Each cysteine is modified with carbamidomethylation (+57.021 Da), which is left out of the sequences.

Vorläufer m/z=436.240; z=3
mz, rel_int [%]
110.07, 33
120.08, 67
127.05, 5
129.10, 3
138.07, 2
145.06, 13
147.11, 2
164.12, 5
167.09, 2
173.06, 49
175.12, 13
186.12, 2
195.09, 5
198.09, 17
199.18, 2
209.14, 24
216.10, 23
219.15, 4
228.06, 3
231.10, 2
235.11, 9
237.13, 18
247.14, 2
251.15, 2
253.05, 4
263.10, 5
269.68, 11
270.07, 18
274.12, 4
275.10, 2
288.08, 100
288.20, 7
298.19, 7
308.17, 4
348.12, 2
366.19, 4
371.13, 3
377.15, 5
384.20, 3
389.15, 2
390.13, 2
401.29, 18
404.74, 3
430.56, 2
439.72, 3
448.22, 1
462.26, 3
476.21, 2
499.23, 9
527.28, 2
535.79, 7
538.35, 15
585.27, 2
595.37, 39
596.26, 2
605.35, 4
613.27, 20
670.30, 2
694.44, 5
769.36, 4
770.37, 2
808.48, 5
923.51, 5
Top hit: HVFDNVGHLIR [0.99]
Calculated mass: 1305.6942 Da
Explained intensity: 57%
Bond coverage: 9 of 10
Source protein: SHC-transforming protein 4 (SHC4, Q6S5L8)
Location: 585-595
Observed mass: 1305.698 Da
Order not shown by the fragments: H1-V2
Fragment matches:
| m/z | ion |
|---|---|
| 175.12 | y1 |
| 288.20 | y2 |
| 401.29 | y3 |
| 538.35 | y4 |
| 269.68 | y4 2+ |
| 595.37 | y5 |
| 298.19 | y5 2+ |
| 694.44 | y6 |
| 808.48 | y7 |
| 404.74 | y7 2+ |
| 923.51 | y8 |
| 462.26 | y8 2+ |
| 535.79 | y9 2+ |
| 237.13 | b2 |
| 384.20 | b3 |
| 499.23 | b4 |
| 613.27 | b5 |
| 769.36 | b7 |
| 527.28 | y9-NH3 2+ |
| 366.19 | b3-H2O |
| 209.14 | a2 |
| 430.56 | prec-NH3 3+ |
| 167.09 | int. GH-CO |
| 195.09 | int. GH |
| 219.15 | int. VF-CO |
| 235.11 | int. FD-CO |
| 247.14 | int. VF |
| 251.15 | int. HL |
| 263.10 | int. FD |
| 308.17 | int. GHL |
| 377.15 | int. FDN |
| 476.21 | int. VFDN |
| 110.07 | imm H |
| 120.08 | imm F |

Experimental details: The origin of the sample is Homo sapiens. Dissociation method: HCD.